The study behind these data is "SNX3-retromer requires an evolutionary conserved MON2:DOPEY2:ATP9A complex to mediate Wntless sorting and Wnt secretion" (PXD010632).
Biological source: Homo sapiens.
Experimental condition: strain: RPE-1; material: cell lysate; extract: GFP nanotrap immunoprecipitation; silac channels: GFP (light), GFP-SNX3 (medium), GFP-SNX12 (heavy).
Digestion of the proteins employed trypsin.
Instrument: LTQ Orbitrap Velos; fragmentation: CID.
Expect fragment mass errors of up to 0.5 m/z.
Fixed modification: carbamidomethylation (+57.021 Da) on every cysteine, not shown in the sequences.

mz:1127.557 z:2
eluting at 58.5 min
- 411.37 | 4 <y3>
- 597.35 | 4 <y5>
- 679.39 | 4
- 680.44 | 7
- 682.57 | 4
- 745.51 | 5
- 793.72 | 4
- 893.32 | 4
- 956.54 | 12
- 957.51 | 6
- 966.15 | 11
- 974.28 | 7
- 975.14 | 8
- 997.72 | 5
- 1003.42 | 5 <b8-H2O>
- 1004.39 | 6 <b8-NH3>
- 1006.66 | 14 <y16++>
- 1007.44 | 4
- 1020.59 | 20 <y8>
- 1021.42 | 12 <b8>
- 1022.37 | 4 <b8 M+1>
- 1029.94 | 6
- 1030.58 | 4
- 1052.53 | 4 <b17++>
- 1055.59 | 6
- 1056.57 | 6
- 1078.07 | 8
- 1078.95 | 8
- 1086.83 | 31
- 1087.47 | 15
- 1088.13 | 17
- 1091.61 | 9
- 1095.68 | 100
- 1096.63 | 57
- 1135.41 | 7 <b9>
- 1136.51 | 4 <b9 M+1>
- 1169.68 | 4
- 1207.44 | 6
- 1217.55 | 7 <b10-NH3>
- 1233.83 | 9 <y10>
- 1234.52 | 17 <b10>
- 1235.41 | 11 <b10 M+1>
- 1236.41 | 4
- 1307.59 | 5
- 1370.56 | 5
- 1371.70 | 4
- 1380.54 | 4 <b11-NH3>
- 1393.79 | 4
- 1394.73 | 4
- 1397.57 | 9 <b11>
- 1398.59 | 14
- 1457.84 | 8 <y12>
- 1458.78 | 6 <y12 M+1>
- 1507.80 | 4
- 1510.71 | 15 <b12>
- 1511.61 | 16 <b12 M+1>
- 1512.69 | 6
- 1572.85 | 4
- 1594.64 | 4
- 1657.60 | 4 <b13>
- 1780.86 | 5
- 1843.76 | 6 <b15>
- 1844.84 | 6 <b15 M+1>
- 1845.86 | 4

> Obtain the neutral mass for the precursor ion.
2253.099 Da, found by subtracting 1.00728 from the m/z and multiplying the difference by 2.

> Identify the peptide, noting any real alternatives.
LEYNYNSHNVYIM(ox)ADK(+4)QK(+4)
Assignment confidence: 99%

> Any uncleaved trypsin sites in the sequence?
No site was missed.